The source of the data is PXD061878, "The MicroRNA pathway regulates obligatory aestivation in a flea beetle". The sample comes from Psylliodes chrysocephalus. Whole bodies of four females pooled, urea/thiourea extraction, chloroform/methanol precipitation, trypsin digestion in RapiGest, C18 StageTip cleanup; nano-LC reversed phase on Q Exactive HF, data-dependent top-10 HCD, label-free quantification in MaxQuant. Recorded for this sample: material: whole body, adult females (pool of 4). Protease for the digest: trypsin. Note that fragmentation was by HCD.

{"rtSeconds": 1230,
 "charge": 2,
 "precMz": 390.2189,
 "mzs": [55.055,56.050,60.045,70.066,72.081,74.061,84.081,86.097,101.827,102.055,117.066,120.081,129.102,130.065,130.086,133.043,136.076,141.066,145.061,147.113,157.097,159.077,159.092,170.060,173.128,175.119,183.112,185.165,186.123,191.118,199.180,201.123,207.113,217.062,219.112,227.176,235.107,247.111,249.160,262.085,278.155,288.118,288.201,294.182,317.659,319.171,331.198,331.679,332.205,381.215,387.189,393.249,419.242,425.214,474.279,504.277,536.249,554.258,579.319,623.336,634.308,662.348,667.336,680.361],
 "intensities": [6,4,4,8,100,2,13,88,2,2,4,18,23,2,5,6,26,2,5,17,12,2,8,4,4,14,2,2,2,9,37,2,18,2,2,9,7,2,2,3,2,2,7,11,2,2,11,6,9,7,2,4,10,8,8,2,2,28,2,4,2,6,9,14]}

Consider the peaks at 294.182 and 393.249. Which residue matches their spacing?
It works out to 99.067, which fits valine (V) (residue mass 99.068).

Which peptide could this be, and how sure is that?
VGTEVFK (prob. 98%)

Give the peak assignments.
72.081 is Imm-V, 74.061 is Imm-T, 84.081 is Imm-K-NH3, 102.055 is Imm-E, 120.081 is Imm-F, 129.102 is a2, 130.086 is y1-NH3, 147.113 is y1, 157.097 is b2, 288.118 is internal GTE, 294.182 is y2, 331.679 is y6-H2O++, 381.215 is prec-H2O++, 387.189 is b4, 393.249 is y3, 504.277 is y4-H2O, 623.336 is y5, 662.348 is y6-H2O, 680.361 is y6

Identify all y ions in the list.
y1, y2, y3, y5 and y6.

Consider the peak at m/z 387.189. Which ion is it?
The ion b4 accounts for m/z 387.189: the first 4 residues (VGTE), charge 1+.